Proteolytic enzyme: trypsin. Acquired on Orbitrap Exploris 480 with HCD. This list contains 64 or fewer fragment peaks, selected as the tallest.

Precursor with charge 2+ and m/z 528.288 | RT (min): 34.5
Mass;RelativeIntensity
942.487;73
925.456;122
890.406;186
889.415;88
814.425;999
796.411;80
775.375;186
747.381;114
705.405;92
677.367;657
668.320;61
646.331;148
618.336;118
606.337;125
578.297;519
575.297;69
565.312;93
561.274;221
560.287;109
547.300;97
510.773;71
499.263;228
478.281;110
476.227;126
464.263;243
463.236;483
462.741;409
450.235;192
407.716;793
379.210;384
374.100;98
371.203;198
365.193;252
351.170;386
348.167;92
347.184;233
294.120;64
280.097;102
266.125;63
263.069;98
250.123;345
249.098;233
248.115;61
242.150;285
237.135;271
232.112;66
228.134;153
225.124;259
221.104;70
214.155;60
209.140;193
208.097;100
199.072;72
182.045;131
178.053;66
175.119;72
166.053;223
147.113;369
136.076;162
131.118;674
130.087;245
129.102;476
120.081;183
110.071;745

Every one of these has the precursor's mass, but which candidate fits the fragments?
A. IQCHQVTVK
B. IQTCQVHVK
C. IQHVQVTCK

IQHVQVTCK (C).

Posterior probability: 99%
Matched peaks: {"110.071": "immonium H", "129.102": "y1-H2O", "130.087": "y1-NH3", "147.113": "y1", "209.140": "internal HV-CO", "214.155": "a2", "225.124": "b2-NH3", "228.134": "internal VQ", "232.112": "y2-H2O", "237.135": "internal HV", "242.150": "b2", "250.123": "y2", "266.125": "internal QH", "351.170": "y3", "365.193": "internal QHV", "379.210": "b3", "407.716": "y7++", "450.235": "y4", "462.741": "y8-H2O++", "463.236": "y8-NH3++", "464.263": "internal HVQV", "478.281": "b4", "560.287": "y5-H2O", "561.274": "y5-NH3", "578.297": "y5", "606.337": "b5", "677.367": "y6", "705.405": "b6", "796.411": "y7-H2O", "814.425": "y7", "925.456": "y8-NH3", "942.487": "y8"}